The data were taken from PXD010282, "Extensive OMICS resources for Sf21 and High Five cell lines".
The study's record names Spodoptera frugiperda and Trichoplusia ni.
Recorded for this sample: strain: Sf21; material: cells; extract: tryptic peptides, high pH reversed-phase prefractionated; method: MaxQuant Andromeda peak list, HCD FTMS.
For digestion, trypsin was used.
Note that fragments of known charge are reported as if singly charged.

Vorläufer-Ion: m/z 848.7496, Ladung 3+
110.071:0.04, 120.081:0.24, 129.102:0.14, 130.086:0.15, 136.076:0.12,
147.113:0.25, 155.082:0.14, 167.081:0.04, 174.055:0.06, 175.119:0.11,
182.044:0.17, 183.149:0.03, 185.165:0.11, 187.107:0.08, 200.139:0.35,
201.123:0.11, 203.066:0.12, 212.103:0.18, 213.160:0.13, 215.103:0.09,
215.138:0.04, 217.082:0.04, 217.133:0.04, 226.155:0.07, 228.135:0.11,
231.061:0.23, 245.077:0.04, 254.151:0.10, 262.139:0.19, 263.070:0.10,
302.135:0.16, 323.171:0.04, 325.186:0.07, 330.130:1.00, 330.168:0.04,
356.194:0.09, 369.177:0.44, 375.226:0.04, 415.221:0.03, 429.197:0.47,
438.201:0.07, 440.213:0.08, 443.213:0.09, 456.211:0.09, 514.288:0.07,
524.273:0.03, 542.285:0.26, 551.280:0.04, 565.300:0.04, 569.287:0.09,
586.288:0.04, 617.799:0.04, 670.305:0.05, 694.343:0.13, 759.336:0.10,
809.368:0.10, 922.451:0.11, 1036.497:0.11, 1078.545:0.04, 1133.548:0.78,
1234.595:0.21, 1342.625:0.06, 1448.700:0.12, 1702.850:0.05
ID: DDVVLVDSPGVDVTPNLDEW[Trp->Kynurenin]IDK
Confidence: 90%
Mods: oxidation to kynurenine on W20 | Elemental formula: C111H174N26O42 | Precursor mass error: -0.4 ppm | Intensity explained: 80% | Backbone bonds with an ion: 15 of 22 | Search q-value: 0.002 | Measured neutral mass: 2543.227 Da | Order not shown by the fragments: V6-V11, D12-V13
Annotated peaks:
b3+	330.130
y9+	1133.548
b4+	429.197
internal-PGVD	369.177
internal-NL-CO	200.139
b5+	542.285
y1+	147.113
b2+	231.061
y10+	1234.595
y2+	262.139
internal-PN	212.103
a3+	302.135
y1-NH3+	130.086
y1-H2O+	129.102
internal-PG	155.082
internal-VL	213.160
y5+	694.343
y12+	1448.700
a2+	203.066
y7+	922.451
y8+	1036.497
internal-VT	201.123
internal-VL-CO	185.165
internal-NL	228.135
y6+	809.368
internal-PGV	254.151
internal-PNLDEW[Trp->Kynurenin]	759.336
internal-DV	215.103
internal-DV-CO	187.107
internal-PNLD	440.213
a5+	514.288
internal-PNL	325.186
y4+	565.300
internal-DE-CO	217.082
y10++	617.799
internal-DE	245.077
y3+	375.226
b11-H2O+	1078.545
internal-LVDS	415.221
b5-H2O+	524.273